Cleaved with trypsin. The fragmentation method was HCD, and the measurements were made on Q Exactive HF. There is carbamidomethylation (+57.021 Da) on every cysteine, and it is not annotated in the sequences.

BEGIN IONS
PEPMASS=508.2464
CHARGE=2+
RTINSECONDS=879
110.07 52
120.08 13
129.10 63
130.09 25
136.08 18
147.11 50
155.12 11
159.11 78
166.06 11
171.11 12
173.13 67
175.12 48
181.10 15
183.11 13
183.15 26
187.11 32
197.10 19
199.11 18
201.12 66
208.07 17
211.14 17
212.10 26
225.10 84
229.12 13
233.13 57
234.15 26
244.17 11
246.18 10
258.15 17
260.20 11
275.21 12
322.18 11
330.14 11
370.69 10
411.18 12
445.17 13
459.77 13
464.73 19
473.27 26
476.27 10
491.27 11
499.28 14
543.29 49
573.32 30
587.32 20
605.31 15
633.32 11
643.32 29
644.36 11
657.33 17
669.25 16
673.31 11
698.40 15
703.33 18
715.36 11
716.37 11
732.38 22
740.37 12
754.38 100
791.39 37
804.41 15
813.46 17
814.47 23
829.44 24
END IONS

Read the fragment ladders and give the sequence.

The precursor appears at m/z 508.2464 with charge 2+; its neutral mass is 1014.478 Da.

The y ions, taken from the C-terminus, build up from water plus a proton (19.018):
y1 147.11: +128.09 = K
y2 234.15: +87.04 = S
y4 476.27: +242.12 = perhaps E + L/I, or K + N, or N + Q (order unknown)
y5 605.31: +129.04 = E
y6 791.39: +186.08 = W
MH+ - last y ion: 224.10 = perhaps H + S (order unknown)

b ladder as read from the N-terminus, with a proton (1.007) as the base:
b2 225.10: +224.09 = perhaps H + S (order unknown)
b3 411.18: +186.08 = W
b5 669.25: +258.07 = possibly E + E
Taking water and the last b ion from MH+ leaves 328.22 = a stretch that the mass alone does not identify

Between the cleavages of b 669.25 and y 476.27, by the precursor mass: 129.03 = E
Between the cleavages of b 669.25 and y 234.15, by the precursor mass: 113.09 = L/I

Combined: {224.09}WEELSK. These steps give only the mass of each gap. L = Leu or Ile.

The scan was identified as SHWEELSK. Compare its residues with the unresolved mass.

Gap 224.09 -> SH (224.091)
Its calculated mass is 1014.477 Da, and the precursor gives 1014.478.

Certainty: very high
Peak annotations:
| m/z | ion |
|---|---|
| 147.11 | y1+ |
| 234.15 | y2+ |
| 476.27 | y4+ |
| 605.31 | y5+ |
| 791.39 | y6+ |
| 464.73 | y7++ |
| 225.10 | b2+ |
| 411.18 | b3+ |
| 669.25 | b5+ |
| 129.10 | y1-H2O+ |
| 130.09 | y1-NH3+ |
| 197.10 | a2+ |
| 445.17 | internal-WEE |
| 110.07 | imm. H |